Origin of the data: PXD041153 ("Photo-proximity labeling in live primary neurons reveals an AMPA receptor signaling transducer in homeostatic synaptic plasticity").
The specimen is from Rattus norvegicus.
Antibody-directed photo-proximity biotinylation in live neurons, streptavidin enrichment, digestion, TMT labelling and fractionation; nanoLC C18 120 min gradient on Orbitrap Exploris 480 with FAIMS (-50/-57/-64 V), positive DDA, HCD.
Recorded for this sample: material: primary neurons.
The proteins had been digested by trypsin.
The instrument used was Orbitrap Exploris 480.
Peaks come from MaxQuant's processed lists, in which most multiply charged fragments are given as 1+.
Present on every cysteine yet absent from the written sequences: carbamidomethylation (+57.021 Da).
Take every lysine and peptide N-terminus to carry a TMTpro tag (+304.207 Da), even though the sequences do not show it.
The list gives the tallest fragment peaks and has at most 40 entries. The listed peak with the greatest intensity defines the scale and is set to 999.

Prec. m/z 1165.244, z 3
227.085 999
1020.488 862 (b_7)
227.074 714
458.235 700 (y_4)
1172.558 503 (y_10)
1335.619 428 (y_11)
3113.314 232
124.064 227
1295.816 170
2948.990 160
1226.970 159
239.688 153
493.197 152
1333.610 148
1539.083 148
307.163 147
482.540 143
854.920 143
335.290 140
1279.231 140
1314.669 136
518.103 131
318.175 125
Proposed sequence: VGDTNDNPPVFGQSVVEVYFPENNIPGER
Conf.: about even